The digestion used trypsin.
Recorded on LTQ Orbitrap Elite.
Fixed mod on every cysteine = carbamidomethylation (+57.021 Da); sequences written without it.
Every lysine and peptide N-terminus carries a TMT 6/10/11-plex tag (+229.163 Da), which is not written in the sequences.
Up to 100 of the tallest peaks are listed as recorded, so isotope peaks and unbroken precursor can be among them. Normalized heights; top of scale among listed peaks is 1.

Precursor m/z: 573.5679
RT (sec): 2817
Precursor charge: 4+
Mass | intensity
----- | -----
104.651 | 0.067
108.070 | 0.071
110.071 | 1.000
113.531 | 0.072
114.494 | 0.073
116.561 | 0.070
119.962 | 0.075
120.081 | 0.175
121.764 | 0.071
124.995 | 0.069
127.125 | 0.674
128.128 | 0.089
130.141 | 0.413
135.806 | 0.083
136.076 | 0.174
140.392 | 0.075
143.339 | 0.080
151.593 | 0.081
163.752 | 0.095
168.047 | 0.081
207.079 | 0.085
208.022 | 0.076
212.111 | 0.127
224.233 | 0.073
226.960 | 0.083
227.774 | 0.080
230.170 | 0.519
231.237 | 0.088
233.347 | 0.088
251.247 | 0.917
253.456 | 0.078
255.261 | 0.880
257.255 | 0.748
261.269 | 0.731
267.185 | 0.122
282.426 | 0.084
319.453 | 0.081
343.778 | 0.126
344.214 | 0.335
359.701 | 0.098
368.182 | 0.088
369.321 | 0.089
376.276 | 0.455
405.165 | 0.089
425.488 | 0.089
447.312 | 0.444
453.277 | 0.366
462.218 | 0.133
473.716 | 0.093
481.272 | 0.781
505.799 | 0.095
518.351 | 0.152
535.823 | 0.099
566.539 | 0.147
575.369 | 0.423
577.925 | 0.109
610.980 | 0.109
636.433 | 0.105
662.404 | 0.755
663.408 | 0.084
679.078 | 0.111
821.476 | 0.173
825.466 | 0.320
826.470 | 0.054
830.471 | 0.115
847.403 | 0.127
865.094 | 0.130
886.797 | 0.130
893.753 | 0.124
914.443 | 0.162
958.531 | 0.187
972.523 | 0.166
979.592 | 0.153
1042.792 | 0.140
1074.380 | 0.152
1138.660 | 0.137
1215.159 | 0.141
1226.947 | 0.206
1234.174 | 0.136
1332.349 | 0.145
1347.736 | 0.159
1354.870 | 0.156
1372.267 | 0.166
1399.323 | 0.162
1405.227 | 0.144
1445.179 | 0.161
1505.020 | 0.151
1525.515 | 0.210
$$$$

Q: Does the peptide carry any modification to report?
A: No modification to report.

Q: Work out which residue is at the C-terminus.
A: K (lysine).

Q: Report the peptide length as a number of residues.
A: The peptide has 14 residues.

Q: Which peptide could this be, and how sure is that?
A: NHHTDKQFYSGAAK
Match confidence: 99%

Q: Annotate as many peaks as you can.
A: 110.07 [immonium H], 120.08 [immonium F], 127.13 [reporter], 128.13 [reporter], 130.14 [reporter], 136.08 [immonium Y], 230.17 [intact tag], 344.21 [b1+], 376.28 [y1+], 447.31 [y2+], 453.28 [a2+], 481.27 [b2+], 518.35 [y3+], 575.37 [y4+], 662.40 [y5+], 663.41 [y5+ iso1], 825.47 [y6+], 826.47 [y6+ iso1], 972.52 [y7+]